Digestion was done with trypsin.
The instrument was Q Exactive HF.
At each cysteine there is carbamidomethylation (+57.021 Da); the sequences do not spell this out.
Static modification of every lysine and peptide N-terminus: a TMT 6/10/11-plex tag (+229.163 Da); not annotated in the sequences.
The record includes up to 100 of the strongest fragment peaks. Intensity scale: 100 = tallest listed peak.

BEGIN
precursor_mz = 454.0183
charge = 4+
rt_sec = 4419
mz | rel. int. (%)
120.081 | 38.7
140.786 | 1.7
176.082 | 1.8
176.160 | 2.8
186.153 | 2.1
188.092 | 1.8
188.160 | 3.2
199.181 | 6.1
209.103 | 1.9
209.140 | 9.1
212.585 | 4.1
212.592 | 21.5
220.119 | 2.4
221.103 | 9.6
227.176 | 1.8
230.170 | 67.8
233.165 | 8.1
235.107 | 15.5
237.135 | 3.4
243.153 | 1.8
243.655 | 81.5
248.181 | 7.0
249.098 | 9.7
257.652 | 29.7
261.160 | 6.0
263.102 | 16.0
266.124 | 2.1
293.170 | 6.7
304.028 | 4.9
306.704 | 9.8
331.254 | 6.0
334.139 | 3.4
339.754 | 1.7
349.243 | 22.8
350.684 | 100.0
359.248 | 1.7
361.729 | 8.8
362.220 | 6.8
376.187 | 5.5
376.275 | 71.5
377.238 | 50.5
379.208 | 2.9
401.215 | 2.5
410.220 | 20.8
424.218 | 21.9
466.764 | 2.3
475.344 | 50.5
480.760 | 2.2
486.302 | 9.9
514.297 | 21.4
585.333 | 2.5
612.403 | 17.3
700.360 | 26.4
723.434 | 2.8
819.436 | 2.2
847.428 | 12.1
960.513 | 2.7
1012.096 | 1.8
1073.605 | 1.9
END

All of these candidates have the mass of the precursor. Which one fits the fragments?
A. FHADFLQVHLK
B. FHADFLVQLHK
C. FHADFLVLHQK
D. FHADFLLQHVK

D, peptide FHADFLLQHVK. Looking at matched b and y ions, we get 12 for A, 12 for B, 12 for C and 16 for D.

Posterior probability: 99%
Assigned peaks: 376.275 -> y1 | 475.344 -> y2 | 612.403 -> y3 | 306.704 -> y3²⁺ | 377.238 -> b1 | 514.297 -> b2 | 257.652 -> b2²⁺ | 585.333 -> b3 | 293.170 -> b3²⁺ | 700.360 -> b4 | 350.684 -> b4²⁺ | 847.428 -> b5 | 424.218 -> b5²⁺ | 960.513 -> b6 | 480.760 -> b6²⁺ | 1073.605 -> b7 | 359.248 -> y1-NH3 | 723.434 -> y4-NH3 | 362.220 -> y4-NH3²⁺ | 349.243 -> a1 | 486.302 -> a2 | 819.436 -> a5 | 199.181 -> int LL-CO | 209.103 -> int HA | 209.140 -> int HV-CO | 227.176 -> int LL | 233.165 -> int FL-CO | 235.107 -> int DF-CO | 237.135 -> int HV | 261.160 -> int FL | 263.102 -> int DF | 266.124 -> int QH | 334.139 -> int ADF | 376.187 -> int DFL | 379.208 -> int LQH | 120.081 -> imm. F | 230.170 -> whole tag